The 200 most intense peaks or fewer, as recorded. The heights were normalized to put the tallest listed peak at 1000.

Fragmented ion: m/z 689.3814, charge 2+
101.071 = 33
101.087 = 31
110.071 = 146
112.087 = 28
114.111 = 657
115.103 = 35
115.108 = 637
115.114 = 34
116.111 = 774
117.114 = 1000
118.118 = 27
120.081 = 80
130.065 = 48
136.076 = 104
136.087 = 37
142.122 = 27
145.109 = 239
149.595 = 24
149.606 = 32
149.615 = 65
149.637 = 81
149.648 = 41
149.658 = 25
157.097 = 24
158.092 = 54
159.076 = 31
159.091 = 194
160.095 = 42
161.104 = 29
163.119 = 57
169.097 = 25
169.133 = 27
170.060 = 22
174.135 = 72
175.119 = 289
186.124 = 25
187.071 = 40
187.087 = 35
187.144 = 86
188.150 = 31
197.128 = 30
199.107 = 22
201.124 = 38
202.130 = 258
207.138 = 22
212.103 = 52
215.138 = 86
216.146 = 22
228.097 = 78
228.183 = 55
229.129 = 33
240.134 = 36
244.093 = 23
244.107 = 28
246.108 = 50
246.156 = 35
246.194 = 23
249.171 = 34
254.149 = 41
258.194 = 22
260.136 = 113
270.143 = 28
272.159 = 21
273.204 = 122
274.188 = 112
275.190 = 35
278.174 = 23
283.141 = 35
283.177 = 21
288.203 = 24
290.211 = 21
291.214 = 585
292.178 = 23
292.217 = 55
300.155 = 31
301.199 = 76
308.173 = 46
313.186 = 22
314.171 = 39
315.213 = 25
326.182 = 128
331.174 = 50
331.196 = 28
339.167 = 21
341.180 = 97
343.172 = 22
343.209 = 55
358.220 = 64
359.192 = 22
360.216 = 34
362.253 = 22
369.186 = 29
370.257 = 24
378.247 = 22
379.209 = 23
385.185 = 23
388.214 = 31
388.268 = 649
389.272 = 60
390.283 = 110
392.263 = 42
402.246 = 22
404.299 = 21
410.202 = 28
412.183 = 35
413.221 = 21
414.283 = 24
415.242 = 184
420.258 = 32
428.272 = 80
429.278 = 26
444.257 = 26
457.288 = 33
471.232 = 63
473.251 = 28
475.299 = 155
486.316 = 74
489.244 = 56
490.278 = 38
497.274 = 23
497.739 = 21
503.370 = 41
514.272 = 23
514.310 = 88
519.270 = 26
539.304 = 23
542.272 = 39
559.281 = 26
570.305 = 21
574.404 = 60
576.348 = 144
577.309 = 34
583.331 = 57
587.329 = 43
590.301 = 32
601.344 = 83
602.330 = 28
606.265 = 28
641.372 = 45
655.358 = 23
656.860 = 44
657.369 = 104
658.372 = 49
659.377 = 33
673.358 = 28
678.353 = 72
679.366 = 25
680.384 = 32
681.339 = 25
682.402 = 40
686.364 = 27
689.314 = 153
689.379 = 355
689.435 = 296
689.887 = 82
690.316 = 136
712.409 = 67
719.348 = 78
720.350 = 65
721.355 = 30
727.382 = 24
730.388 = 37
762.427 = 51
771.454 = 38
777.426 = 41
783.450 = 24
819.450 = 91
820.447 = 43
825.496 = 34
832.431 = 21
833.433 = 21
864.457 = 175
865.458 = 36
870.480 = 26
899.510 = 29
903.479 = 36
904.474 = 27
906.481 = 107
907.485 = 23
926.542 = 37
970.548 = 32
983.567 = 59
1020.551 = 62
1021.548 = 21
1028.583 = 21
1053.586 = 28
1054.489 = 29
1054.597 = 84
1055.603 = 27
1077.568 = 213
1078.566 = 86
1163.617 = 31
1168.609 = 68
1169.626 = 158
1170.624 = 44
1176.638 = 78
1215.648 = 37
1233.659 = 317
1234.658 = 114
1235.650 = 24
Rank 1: [+144.1021]-GVGGVSVTSFPAR
Conf.: confident
Also possible: none in contention
Mods: an iTRAQ 4-plex tag on the N-terminus | Monoisotopic mass: 1376.7534 Da | Mass error: -3.7 ppm | Bonds covered: 12 of 12 | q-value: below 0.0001 | Measured neutral mass: 1376.748 Da
Assignments:
reporter ion	117.11
reporter ion	116.11
reporter ion	114.11
reporter ion	115.11
parent++	689.38
y1	175.12
b1	202.13
tag ion	145.11
y11	1077.57
b4	415.24
y8	864.46
y3-NH3	326.18
a2	273.20
b5	514.31
y11 13C	1078.57
b6	601.34
parent++ 13C	689.89
F immonium	120.08
y12	1176.64
b2	301.20
a5	486.32
a1	174.14
y6	678.35
b3	358.22
y10	1020.55
b6-H2O	583.33
y3	343.21
y1-NH3	158.09
y7	777.43
b7-H2O	682.40
y4	490.28
y8 13C	865.46
y2	246.16
reporter ion	115.10
y5	577.31
reporter ion	115.11
y2-NH3	229.13
parent-H2O++	680.38
y4-NH3	473.25
R-NH3 immonium	112.09
reporter ion 13C	118.12
b9-H2O	870.48
b8-H2O	783.45
VGGV internal	313.19
y10 13C	1021.55

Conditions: The sample comes from Mus musculus. Experimental condition: material: sperm; itraq mix: Cmtm4 knockout and wild type. Digestion of the proteins employed trypsin. Spectrometer: Q Exactive.